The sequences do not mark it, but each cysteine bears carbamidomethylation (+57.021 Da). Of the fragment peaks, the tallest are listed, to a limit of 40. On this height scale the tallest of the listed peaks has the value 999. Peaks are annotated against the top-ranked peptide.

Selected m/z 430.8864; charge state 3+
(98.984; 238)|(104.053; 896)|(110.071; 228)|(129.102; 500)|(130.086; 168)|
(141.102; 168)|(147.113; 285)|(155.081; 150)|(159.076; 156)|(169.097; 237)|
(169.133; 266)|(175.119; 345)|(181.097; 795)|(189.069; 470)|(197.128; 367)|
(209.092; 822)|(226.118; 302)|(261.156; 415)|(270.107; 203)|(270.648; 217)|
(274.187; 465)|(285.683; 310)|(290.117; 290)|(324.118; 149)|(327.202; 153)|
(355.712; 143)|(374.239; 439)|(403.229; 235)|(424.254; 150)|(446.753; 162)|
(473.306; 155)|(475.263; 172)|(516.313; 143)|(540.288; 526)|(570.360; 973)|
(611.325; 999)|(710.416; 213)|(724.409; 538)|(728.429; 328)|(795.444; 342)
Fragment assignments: y1+ +R at 175.119, y2+ +V at 274.187, y3+ +E at 403.229, y4+ +H at 540.288, y4++ at 270.648, y5+ +A at 611.325, y6+ +L at 724.409, y7+ +A at 795.444, y8++ +P at 446.753, y9++ +G at 475.263, b2-H2O+ at 209.092, b3-H2O+ at 324.118, internal-GPA at 226.118, internal-PDG at 270.107, imm(H) at 110.071
Assignment: EPDGPALAHEVR (prob. 99%)
Modified residues: none
Intensity explained: 40%
Cleavages seen: 9 of 11
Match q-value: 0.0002
Protein's organism: Sparus aurata
Observed mass: 1289.637 Da
Another precursor seems to contribute: MGTPVLNK (2+, m/z 430.24): y1+ at 147.113, b2+ at 189.069, y2+ at 261.156, b3+ at 290.117, y3+ at 374.239, y4+ at 473.306, y5+ at 570.360, y7+ at 728.429

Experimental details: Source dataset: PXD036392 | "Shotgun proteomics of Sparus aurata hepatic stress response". Taxonomy: Sparus aurata. The peptides result from digestion with trypsin. Measured on Q Exactive.